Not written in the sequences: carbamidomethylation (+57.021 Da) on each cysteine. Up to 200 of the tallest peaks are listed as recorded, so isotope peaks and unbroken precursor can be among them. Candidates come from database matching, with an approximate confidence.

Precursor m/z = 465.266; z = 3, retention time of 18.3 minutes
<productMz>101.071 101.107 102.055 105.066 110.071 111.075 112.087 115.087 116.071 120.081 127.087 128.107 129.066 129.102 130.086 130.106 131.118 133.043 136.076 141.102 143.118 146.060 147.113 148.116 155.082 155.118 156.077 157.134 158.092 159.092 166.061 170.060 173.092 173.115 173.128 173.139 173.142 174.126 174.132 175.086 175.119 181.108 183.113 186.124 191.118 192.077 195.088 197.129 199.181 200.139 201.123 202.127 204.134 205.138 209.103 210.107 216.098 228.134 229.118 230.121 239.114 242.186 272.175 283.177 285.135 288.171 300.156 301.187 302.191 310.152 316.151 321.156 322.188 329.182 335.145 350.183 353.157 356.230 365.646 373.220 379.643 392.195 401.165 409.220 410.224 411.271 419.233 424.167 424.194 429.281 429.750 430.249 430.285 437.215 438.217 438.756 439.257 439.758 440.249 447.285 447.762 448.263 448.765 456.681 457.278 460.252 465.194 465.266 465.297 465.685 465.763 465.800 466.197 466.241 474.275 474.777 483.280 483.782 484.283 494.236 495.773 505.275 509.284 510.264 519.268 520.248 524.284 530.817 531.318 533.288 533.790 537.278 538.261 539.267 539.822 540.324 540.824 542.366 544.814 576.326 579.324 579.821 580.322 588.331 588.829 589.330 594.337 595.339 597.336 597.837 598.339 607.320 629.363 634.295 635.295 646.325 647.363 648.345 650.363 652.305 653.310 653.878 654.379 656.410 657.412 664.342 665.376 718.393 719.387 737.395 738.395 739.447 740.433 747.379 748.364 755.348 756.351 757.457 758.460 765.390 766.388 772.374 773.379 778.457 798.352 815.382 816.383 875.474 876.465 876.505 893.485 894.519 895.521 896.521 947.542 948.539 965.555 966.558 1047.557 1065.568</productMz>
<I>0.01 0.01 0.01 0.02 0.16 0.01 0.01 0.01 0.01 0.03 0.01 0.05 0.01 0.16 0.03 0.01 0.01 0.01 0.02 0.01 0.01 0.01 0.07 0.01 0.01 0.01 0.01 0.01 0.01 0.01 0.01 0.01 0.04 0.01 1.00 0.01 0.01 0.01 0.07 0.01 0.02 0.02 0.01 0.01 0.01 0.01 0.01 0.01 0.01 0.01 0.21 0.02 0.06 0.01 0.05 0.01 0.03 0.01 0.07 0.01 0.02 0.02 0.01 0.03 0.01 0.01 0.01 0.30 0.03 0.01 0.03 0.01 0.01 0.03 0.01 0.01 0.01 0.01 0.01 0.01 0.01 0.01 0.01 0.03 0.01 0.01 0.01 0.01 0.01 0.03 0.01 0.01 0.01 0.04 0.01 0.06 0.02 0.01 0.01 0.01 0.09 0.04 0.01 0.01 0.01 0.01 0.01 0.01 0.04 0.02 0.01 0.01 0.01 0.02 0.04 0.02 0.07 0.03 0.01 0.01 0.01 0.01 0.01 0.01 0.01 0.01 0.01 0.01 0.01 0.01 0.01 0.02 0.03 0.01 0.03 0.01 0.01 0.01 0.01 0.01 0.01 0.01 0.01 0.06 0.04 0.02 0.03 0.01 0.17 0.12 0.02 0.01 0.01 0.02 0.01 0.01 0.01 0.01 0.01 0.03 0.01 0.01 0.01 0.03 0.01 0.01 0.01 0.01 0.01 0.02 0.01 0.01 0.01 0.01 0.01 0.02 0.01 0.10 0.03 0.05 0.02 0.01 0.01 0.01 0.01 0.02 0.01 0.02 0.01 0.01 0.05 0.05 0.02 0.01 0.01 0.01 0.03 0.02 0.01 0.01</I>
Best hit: SIDIAHTNLKPGK
Reliability: very high
Alternatives: none
Mods: none; Bonds covered: 12 of 12; From protein: Neutral ceramidase (Asah2, Q9JHE3); Location: 206-218; Species: Mus musculus; Residues whose order the peaks leave open: none
Fragment ions: 101.107 immonium K | 110.071 immonium H | 111.075 immonium H 13C | 127.087 int. PG-CO | 129.102 y1-H2O | 130.086 y1-NH3 | 130.106 y1-H2O 13C | 147.113 y1 | 148.116 y1 13C | 155.082 int. PG | 173.128 a2 | 181.108 int. AH-CO | 183.113 b2-H2O | 186.124 y2-H2O | 200.139 int. NL-CO | 201.123 b2 | 202.127 b2 13C | 204.134 y2 | 205.138 y2 13C | 209.103 int. AH | 210.107 int. AH 13C | 216.098 int. TN | 228.134 int. NL | 229.118 int. ID | 230.121 int. ID 13C | 239.114 int. HT | 242.186 int. LK | 283.177 y3-H2O | 300.156 int. DIA | 301.187 y3 | 302.191 y3 13C | 310.152 int. AHT | 316.151 b3 | 322.188 int. IAH | 329.182 int. TNL | 335.145 int. HTN-H2O | 353.157 int. HTN | 356.230 int. NLK | 411.271 y4-H2O | 424.194 int. AHTN | 429.281 y4 | 430.285 y4 13C | 437.215 int. DIAH | 438.217 int. DIAH 13C | 438.756 y8-H2O 2+ | 439.257 y8-H2O 2+ 13C | 439.758 y8-H2O 2+ 13C2 | 447.762 y8 2+ | 448.263 y8 2+ 13C | 448.765 y8 2+ 13C2 | 457.278 int. TNLK | 465.266 parent 3+ | 466.241 int. HTNL | 474.275 y9-H2O 2+ | 474.777 y9-H2O 2+ 13C | 483.280 y9 2+ | 483.782 y9 2+ 13C | 484.283 y9 2+ 13C2 | 530.817 y10-H2O 2+ | 531.318 y10-H2O 2+ 13C | 539.822 y10 2+ | 540.324 y10 2+ 13C | 540.824 y10 2+ 13C2 | 542.366 y5 | 588.331 y11-H2O 2+ | 588.829 y11-H2O 2+ 13C | 589.330 y11-H2O 2+ 13C2 | 597.336 y11 2+ | 597.837 y11 2+ 13C | 598.339 y11 2+ 13C2 | 653.878 y12 2+ | 654.379 y12 2+ 13C | 656.410 y6 | 657.412 y6 13C | 739.447 y7-H2O | 740.433 y7-NH3 | 757.457 y7 | 758.460 y7 13C | 876.505 y8-H2O | 894.519 y8 | 895.521 y8 13C | 896.521 y8 13C2 | 947.542 y9-H2O | 948.539 y9-H2O 13C | 965.555 y9 | 966.558 y9 13C

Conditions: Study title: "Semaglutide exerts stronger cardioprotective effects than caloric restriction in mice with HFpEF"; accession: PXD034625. The sample derives from Mus musculus. Aged female mice were fed a high-fat diet with angiotensin II infusion to model HFpEF, then treated with semaglutide, vehicle or pair feeding, and compared with chow controls. Left ventricle and plasma proteomes were measured. Proteins from plasma digested with trypsin, peptides fractionated offline (Dionex Ultimate 3000), separated by Easy-nLC 1200 and measured on Orbitrap Exploris 480 or Q Exactive HF; DDA library runs, DIA for samples. Proteins were proteolysed with trypsin. Note that fragmentation was by HCD.